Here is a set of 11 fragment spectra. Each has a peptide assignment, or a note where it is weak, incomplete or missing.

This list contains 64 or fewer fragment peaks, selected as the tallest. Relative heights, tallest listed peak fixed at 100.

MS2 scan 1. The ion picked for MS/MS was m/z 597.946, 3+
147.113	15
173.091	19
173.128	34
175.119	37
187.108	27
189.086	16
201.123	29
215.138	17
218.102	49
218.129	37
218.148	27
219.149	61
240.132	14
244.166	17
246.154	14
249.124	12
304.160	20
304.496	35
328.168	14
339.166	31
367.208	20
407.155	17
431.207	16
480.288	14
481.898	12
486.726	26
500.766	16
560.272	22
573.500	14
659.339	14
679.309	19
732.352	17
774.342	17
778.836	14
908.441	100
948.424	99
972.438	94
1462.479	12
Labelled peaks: y1+ +K = 147.11, y3+ +HM[Oxidation] = 431.21, y6+ +DDI = 774.34, y8+ +PT = 972.44, y8++ = 486.73, b2+ +IS = 201.12, y3-CH4SO+ = 367.21, y4-CH4SO+ = 480.29, y8-CH4SO+ = 908.44, b3-H2O+ = 240.13, a2+ = 173.13, int YEN = 407.16
Possible sequences:
1) ISGGYENVPTDDIHM[Oxidation]K 90%
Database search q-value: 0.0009 | Observed mass: 1790.816 Da

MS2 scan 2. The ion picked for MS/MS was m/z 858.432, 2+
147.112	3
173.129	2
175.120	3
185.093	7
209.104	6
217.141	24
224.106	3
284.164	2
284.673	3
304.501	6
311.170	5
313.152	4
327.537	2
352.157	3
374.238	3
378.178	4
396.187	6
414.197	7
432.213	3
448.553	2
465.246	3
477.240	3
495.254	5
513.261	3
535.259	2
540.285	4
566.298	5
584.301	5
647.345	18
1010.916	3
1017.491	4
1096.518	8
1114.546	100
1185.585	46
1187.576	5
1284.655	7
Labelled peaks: y1+ +R = 175.12, y6+ = 647.35, y10+ = 1017.49, y11+ +P = 1114.55, y12+ +A = 1185.59, y13+ +V = 1284.66, b5+ = 432.21, b4-H2O+ = 313.15, b5-H2O+ = 414.20, b6-H2O+ = 513.26, b7-H2O+ = 584.30, int PS = 185.09
Possible sequences:
1) AGTTTVAPSAPDISANSR 90%
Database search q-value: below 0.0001 | Observed mass: 1714.849 Da

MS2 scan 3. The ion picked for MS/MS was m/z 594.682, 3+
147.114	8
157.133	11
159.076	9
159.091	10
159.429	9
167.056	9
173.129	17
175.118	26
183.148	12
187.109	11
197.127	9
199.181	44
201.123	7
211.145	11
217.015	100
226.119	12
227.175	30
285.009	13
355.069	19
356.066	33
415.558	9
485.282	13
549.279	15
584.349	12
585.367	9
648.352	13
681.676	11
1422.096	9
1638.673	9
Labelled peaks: y1+ +R = 175.12, y4+ +NIM[Oxidation] = 549.28, y5+ +V = 648.35, b2+ +LI = 227.18, y4-CH4SO+ = 485.28, y5-CH4SO+ = 584.35, a2+ = 199.18
Possible sequences:
1) LIILASGGPQALVNIM[Oxidation]R 90%
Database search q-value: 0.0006 | Observed mass: 1781.024 Da

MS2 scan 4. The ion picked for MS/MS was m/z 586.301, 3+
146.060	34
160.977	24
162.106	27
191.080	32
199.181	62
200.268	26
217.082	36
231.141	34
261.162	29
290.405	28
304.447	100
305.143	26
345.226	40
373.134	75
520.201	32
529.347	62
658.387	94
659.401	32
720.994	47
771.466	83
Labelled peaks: y3+ +GLR = 345.23, b2+ +DT = 217.08
Possible sequences:
1) DTSHPTDPLTSFLGLR 60%
Observed mass: 1755.881 Da

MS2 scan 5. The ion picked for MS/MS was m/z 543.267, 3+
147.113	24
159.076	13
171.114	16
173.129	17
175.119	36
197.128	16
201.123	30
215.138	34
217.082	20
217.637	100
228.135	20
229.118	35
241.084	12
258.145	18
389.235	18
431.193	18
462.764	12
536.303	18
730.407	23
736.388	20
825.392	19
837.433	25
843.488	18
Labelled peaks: y1+ +K = 147.11, y3+ +LE = 389.24, y4+ +F = 536.30, y6+ +AE = 736.39, y7+ +T = 837.43, b2+ +AS = 159.08, y2-H2O+ = 258.15
Possible sequences:
1) ASEVQEFTAEFLEK 90%
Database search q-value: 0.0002 | Observed mass: 1626.779 Da

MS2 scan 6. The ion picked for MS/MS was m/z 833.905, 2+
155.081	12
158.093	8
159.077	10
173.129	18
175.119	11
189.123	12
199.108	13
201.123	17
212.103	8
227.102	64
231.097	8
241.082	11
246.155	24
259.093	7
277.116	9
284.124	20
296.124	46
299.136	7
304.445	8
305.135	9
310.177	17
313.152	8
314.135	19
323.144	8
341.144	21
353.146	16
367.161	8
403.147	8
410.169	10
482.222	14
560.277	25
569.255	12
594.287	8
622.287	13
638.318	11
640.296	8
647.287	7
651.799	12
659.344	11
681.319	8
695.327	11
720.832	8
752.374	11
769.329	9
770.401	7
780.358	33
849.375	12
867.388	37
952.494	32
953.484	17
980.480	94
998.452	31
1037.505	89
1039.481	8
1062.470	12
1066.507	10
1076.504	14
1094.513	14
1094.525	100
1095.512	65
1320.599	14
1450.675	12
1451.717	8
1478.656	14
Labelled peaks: y2+ +VA = 189.12, b6+ = 622.29, b8+ +SA = 780.36, b9+ +S = 867.39, b10+ +L = 980.48, b11+ +G = 1037.51, b12+ +G = 1094.53, b14+ +PE = 1320.60, b9-H2O+ = 849.38, b10-NH3++ = 482.22, b12-H2O+ = 1076.50, b14-H2O++ = 651.80, b15-H2O++ = 695.33, int GGP = 212.10, int GPE = 284.12, int PES-H2O = 296.12, int PES = 314.14, int GGPE = 341.14
Possible sequences:
1) RYASGSSASLGGPESAVA 90%
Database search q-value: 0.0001 | Observed mass: 1665.795 Da

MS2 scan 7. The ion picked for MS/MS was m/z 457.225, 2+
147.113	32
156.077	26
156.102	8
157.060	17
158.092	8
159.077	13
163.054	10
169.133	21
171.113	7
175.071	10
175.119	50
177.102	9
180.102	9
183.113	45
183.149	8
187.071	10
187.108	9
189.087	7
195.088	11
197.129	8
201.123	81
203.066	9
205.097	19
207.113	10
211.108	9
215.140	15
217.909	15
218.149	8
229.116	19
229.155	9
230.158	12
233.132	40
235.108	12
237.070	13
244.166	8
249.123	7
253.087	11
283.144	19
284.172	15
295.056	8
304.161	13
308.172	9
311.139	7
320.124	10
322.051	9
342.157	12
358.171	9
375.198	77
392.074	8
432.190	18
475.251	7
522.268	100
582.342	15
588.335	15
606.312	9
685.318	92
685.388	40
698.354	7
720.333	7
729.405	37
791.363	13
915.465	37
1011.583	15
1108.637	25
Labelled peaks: y1+ +R = 175.12, y2+ +E = 304.16, y3+ +A = 375.20, y4+ +F = 522.27, y5+ +Y = 685.32, b2+ +EV = 229.12, y1-NH3+ = 158.09, y3-NH3+ = 358.17, b2-H2O+ = 211.11, a2+ = 201.12
Possible sequences:
1) EVYFAER 99%
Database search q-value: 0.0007 | Observed mass: 912.435 Da

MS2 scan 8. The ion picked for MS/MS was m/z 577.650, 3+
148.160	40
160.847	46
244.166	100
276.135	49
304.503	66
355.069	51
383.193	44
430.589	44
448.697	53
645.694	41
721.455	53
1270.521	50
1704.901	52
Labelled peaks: y2+ +PK = 244.17, b4+ = 383.19
Possible sequences:
1) GPVELLEEFVFQVPK 60%
Observed mass: 1729.928 Da

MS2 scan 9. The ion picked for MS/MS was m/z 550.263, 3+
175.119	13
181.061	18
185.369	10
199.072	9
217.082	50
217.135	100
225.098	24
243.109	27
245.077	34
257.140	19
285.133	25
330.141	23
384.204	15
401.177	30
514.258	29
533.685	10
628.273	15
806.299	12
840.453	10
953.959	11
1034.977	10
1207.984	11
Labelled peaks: y2+ +HS = 243.11, y3+ +S = 330.14, y4+ +A = 401.18, y5+ +L = 514.26, b2+ +DE = 245.08, b5+ +VFH = 628.27, y2-H2O+ = 225.10, a2+ = 217.08, int FH-CO = 257.14, int FH = 285.13, int VFH = 384.20
Possible sequences:
1) DEVFHFFNVLASHS 90%
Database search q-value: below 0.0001 | Observed mass: 1647.767 Da

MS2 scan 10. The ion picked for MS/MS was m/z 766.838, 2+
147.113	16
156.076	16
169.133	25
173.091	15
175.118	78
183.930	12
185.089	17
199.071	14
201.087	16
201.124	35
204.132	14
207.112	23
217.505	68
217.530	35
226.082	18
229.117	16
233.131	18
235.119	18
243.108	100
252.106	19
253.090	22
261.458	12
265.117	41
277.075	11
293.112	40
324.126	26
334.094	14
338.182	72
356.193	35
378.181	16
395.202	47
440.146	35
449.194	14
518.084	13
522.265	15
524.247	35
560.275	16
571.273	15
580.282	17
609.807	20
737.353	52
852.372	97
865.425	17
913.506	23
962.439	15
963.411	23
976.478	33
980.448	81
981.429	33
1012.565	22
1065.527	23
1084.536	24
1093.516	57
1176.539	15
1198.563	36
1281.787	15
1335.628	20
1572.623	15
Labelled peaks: y1+ +R = 175.12, y2+ +Y = 338.18, y3+ +G = 395.20, y4+ +E = 524.25, y6+ +NV = 737.35, y7+ +D = 852.37, y8+ +Q = 980.45, y9+ +L = 1093.52, b2+ +YE = 293.11, b3+ +M[Oxidation] = 440.15, y3-NH3+ = 378.18, y8-H2O+ = 962.44, y8-NH3+ = 963.41, a2+ = 265.12, int VE-CO = 201.12, int VE = 229.12
Possible sequences:
1) YEM[Oxidation]LQDNVEGYR 99%
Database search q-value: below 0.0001 | Observed mass: 1531.661 Da

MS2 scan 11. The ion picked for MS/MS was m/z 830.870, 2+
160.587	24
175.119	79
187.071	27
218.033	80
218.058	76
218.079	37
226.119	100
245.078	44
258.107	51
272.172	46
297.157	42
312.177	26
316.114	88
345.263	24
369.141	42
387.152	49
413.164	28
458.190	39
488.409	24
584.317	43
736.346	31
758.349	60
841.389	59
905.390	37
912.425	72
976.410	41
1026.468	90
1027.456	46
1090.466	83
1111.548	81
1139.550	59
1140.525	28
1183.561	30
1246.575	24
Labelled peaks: y1+ +R = 175.12, y2+ +H = 312.18, y7+ = 758.35, y8+ +M[Oxidation] = 905.39, y9+ +A = 976.41, y10+ +N = 1090.47, b3+ +AAD = 258.11, b4+ +E = 387.15, b5+ +A = 458.19, y8-CH4SO+ = 841.39, y9-CH4SO+ = 912.43, y10-CH4SO+ = 1026.47, y11-CH4SO+ = 1139.55, b4-H2O+ = 369.14, int ADE = 316.11
Possible sequences:
1) AADEALNAM[Oxidation]TSNGSHR 99%
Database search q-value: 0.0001 | Observed mass: 1659.725 Da

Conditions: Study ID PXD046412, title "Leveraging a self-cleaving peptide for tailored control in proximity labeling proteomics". Sample species: Homo sapiens. Proteolytic enzyme: trypsin. Spectra from Q Exactive HF. Multiply charged fragments may be listed at their singly charged m/z, since the data were charge-deconvoluted.